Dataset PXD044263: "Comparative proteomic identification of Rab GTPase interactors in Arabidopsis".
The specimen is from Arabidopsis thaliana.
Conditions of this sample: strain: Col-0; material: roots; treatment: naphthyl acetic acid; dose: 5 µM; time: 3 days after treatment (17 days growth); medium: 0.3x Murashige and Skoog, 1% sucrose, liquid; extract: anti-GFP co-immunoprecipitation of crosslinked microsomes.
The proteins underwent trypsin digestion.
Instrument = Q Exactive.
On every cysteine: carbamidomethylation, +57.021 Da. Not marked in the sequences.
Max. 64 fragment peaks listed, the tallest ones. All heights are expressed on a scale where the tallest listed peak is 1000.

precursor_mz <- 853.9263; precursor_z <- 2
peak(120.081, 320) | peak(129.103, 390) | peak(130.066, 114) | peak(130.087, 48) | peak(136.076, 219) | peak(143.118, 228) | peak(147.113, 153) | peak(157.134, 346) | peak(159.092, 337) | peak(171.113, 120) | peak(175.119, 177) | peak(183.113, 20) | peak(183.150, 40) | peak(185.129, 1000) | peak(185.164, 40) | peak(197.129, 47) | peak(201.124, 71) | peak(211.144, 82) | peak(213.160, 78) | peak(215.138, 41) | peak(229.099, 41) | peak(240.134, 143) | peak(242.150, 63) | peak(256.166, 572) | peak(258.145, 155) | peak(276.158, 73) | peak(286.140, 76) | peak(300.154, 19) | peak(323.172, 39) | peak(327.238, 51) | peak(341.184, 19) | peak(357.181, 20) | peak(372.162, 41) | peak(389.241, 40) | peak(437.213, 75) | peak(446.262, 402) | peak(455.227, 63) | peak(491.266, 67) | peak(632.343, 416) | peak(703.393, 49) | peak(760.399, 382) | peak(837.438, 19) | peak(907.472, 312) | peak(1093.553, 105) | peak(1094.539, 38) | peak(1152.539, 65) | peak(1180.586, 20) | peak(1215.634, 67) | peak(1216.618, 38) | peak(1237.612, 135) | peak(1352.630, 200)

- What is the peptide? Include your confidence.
  LAAVDGSWFGAWGLEK (confidence 99%)

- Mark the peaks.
  185.13 = b2 | 256.17 = b3 | 632.34 = y5 | 446.26 = y4 | 129.10 = y1-18 | 760.40 = y7 | 157.13 = a2 | 159.09 = immonium W | 120.08 = immonium F | 907.47 = y8 | 143.12 = internal-AV-28 | 1352.63 = y12 | 258.15 = y2-18 | 147.11 = y1 | 1237.61 = y11 | 171.11 = internal-AV | 1093.55 = y9 | 286.14 = internal-AVD | 276.16 = y2 | 242.15 = internal-AAV | 130.09 = y1-17 | 389.24 = y3 | 357.18 = internal-AAVD | 1180.59 = y10 | 300.15 = internal-GLE

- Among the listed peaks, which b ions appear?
  b2 and b3.